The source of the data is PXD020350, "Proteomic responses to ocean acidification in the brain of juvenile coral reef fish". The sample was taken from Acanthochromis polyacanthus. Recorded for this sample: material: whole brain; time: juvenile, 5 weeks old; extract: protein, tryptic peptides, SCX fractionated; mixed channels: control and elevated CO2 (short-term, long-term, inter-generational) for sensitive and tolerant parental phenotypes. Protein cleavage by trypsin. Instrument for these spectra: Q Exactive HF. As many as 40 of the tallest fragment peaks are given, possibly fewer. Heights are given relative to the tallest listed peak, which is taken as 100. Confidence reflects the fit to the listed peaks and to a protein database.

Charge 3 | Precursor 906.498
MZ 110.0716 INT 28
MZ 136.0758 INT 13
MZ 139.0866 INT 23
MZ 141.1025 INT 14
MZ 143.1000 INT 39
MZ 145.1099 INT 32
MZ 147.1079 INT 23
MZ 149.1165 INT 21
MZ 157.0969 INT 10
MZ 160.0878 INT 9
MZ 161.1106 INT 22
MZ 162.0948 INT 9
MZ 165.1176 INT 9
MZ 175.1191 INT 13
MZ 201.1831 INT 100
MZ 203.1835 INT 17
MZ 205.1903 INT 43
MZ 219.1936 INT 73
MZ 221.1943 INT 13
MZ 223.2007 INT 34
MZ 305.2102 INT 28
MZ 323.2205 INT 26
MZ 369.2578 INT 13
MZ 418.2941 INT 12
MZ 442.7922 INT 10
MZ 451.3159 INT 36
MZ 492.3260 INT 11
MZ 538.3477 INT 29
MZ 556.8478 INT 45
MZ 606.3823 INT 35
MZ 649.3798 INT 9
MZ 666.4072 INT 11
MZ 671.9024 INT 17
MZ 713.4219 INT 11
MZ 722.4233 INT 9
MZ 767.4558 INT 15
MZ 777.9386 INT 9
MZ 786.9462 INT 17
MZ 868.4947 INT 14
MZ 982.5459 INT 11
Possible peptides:
#1 (itraq8)-K(itraq8)FVEVMTEYNTTQSK(itraq8)	0.99
Modified residues: an iTRAQ 8-plex tag on the N-terminus, an iTRAQ 8-plex tag on K1 and an iTRAQ 8-plex tag on K15
Elemental formula: C100[13C]21H197N28[15N]3O36S
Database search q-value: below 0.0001
Source protein: Syntaxin-1B (A0A3Q1HTA1)
Precursor neutral mass: 2716.472 Da
Order taken from the database: none
Peak labels: 136.0758 (Imm-Y), 305.2102 (whole tag), 369.2578 (b1++), 442.7922 (b2++), 451.3159 (y1), 492.3260 (b3++), 538.3477 (y2), 556.8478 (b4++), 606.3823 (b5++), 649.3798 (y3-NH3), 666.4072 (y3), 671.9024 (b6++), 713.4219 (b7-H2O++), 722.4233 (b7++), 767.4558 (y4), 777.9386 (b8-H2O++), 786.9462 (b8++), 868.4947 (y5), 982.5459 (y6)